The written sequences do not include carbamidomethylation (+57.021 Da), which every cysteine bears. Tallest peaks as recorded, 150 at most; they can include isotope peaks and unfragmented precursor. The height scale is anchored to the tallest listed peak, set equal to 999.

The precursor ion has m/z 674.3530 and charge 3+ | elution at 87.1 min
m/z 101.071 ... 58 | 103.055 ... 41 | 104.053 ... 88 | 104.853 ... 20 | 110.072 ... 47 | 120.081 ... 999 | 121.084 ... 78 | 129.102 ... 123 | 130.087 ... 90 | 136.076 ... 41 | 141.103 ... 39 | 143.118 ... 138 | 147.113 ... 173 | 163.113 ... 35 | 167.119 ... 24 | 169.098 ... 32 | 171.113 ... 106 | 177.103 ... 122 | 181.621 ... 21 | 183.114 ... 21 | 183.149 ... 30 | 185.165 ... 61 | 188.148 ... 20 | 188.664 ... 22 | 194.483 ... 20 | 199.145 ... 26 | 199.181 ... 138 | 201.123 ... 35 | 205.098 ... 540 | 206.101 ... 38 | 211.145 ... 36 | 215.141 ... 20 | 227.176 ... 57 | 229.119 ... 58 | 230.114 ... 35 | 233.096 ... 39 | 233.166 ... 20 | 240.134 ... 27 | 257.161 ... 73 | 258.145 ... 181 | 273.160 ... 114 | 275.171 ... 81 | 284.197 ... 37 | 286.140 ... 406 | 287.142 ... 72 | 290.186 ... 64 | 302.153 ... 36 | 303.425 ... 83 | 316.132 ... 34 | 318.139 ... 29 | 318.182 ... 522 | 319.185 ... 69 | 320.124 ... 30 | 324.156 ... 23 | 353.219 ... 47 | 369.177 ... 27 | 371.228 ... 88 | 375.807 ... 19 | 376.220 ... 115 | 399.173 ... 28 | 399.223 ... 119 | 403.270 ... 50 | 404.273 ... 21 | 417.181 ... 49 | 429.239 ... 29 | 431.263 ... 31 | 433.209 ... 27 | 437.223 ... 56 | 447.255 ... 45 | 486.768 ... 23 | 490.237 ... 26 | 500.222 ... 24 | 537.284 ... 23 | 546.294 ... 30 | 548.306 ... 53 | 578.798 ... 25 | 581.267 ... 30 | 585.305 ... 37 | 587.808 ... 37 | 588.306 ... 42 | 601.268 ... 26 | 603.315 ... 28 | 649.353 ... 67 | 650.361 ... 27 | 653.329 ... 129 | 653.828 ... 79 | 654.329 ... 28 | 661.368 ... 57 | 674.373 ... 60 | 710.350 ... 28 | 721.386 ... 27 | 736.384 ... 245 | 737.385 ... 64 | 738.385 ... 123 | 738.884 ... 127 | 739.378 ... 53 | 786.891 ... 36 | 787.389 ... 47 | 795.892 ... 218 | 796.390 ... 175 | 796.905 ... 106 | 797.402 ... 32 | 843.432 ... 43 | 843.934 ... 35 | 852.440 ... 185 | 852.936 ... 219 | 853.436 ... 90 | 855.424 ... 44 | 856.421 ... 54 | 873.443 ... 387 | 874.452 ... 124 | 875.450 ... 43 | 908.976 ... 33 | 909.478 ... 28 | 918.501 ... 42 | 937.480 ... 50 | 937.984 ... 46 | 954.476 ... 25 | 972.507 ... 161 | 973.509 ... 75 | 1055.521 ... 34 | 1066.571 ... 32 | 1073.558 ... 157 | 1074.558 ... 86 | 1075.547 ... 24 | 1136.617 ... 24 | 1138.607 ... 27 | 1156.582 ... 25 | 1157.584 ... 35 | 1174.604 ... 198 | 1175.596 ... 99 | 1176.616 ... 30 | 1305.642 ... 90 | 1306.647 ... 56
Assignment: FGILDGLMTTVHSTTATQK
ID confidence: very strong, 99%
Mods: none
Precursor error: +3.6 ppm
Matched intensity: 82%
Precursor neutral mass: 2020.037 Da
Peak labels: 101.071 -> imm. Q, 104.053 -> imm. M, 110.072 -> imm. H, 120.081 -> imm. F, 121.084 -> imm. F 13C, 129.102 -> y1-H2O, 130.087 -> y1-NH3, 143.118 -> int(GI-CO), 147.113 -> y1, 171.113 -> int(GI), 177.103 -> a2, 183.114 -> int(TV-H2O), 199.181 -> int(IL-CO), 201.123 -> int(TV), 205.098 -> b2, 206.101 -> b2 13C, 227.176 -> int(IL), 229.119 -> int(LD), 230.114 -> int(TQ), 233.096 -> int(MT), 257.161 -> y2-H2O, 258.145 -> y2-NH3, 275.171 -> y2, 284.197 -> int(GIL), 286.140 -> int(LDG), 287.142 -> int(LDG) 13C, 290.186 -> a3, 302.153 -> int(GLM), 318.182 -> b3, 319.185 -> b3 13C, 376.220 -> y3, 399.223 -> int(GILD), 403.270 -> a4, 404.273 -> a4 13C, 417.181 -> int(DGLM), 431.263 -> b4, 433.209 -> int(MTTV), 437.223 -> y8^2+, 447.255 -> y4, 537.284 -> y10^2+, 546.294 -> b5, 548.306 -> y5, 578.798 -> y11-H2O^2+, 585.305 -> b6-H2O, 587.808 -> y11^2+, 588.306 -> y11^2+ 13C, 603.315 -> b6, 649.353 -> y6, 650.361 -> y6 13C, 653.329 -> y12^2+, 653.828 -> y12^2+ 13C, 654.329 -> y12^2+ 13C2, 736.384 -> y7, 737.385 -> y7 13C, 738.385 -> y14^2+, 738.884 -> y14^2+ 13C, 786.891 -> y15-H2O^2+, 787.389 -> y15-NH3^2+, 795.892 -> y15^2+, 796.390 -> y15^2+ 13C, 843.432 -> y16-H2O^2+, 843.934 -> y16-H2O^2+ 13C, 852.440 -> y16^2+, 852.936 -> y16^2+ 13C, 853.436 -> y16^2+ 13C2, 855.424 -> y8-H2O, 856.421 -> y8-NH3, 873.443 -> y8, 874.452 -> y8 13C, 875.450 -> y8 13C2, 908.976 -> y17^2+, 909.478 -> y17^2+ 13C, 937.480 -> y18^2+, 937.984 -> y18^2+ 13C, 972.507 -> y9, 973.509 -> y9 13C, 1073.558 -> y10, 1074.558 -> y10 13C, 1157.584 -> y11-NH3, 1174.604 -> y11, 1305.642 -> y12, 1306.647 -> y12 13C

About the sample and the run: The digestion used trypsin. Fragmentation was done with HCD.